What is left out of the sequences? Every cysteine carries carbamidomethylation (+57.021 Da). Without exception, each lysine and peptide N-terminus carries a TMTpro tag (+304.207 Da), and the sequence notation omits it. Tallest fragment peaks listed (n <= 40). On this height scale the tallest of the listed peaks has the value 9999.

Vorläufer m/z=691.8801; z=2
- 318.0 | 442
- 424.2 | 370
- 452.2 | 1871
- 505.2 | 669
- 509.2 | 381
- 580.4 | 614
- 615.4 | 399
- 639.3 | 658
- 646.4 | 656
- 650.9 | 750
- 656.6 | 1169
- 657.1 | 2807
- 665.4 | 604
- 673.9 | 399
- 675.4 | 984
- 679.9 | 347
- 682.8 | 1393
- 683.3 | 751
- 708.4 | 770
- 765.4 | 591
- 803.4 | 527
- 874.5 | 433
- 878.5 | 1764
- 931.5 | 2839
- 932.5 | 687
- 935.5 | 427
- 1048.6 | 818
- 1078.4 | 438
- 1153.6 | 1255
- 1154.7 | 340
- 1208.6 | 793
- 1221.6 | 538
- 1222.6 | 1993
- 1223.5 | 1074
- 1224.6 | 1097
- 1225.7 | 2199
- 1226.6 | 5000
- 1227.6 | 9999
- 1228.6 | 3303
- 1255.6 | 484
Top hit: FGAQGIGLCR
Match probability: 99%
Modifications: only the fixed ones; Error: -0.3 ppm; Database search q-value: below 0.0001; Precursor neutral mass: 1381.746 Da
Annotated peaks: 424.2 [a1], 452.2 [b1], 505.2 [y4], 509.2 [b2], 580.4 [b3], 675.4 [y6], 682.8 [precursor-H2O^2], 708.4 [b4], 765.4 [b5], 803.4 [y7], 874.5 [y8], 878.5 [b6], 931.5 [y9], 932.5 [y9 13C], 935.5 [b7], 1048.6 [b8], 1208.6 [b9]

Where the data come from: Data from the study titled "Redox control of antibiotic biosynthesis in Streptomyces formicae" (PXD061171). Origin (species): Streptomyces formicae. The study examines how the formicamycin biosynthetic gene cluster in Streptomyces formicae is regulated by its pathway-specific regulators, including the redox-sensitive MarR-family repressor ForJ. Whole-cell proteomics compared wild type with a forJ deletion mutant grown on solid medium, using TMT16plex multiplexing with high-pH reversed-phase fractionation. Sample conditions: material: whole-cell biomass; medium: SFM agar; time: 5 days growth. The digestion used trypsin. The mass spectrometer used was Orbitrap Eclipse, with CID as the fragmentation method. Fragment masses are of low resolution, good to about 0.5 m/z.